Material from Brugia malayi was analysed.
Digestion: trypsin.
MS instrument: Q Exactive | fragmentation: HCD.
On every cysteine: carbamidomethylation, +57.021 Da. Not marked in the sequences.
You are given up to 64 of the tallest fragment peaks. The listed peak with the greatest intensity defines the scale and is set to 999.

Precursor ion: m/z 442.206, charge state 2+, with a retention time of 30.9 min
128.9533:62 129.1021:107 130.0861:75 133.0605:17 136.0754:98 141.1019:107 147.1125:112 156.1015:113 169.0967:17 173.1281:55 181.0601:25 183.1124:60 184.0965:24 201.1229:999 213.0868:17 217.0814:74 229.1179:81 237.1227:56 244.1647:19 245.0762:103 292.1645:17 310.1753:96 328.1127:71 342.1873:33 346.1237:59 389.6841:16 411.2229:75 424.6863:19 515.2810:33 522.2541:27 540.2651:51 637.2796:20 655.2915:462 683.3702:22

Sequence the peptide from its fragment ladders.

With a charge of 2+, the precursor at m/z 442.206 amounts to 882.397 Da as a neutral molecule.

Series: y; read from: C-terminus; start: water plus a proton (19.018):
y1 147.1125: +128.0947 = K
y2 310.1753: +163.0628 = Y
y3 411.2229: +101.0476 = T
y4 540.2651: +129.0422 = E
y5 655.2915: +115.0264 = D
Mass difference, last y ion to MH+: 228.11 = a gap that may be D + L/I, or E + V, or M + P (this step gives no order)

These singly charged ions give only part of the sequence: <gap 228.11>DETYK.

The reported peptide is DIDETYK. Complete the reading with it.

DI accounts for the 228.11 gap (calc. 228.111).
Peptide mass: 882.397 Da (calculated).

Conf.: 0.99
Ion assignments:
- y1-H2O, 129.1021
- y1-NH3, 130.0861
- immonium Y, 136.0754
- y1, 147.1125
- a2, 201.1229
- DE-CO internal, 217.0814
- b2, 229.1179
- DE internal, 245.0762
- y2-H2O, 292.1645
- y2, 310.1753
- DET-H2O internal, 328.1127
- DET internal, 346.1237
- y3, 411.2229
- y4-H2O, 522.2541
- y4, 540.2651
- y5-H2O, 637.2796
- y5, 655.2915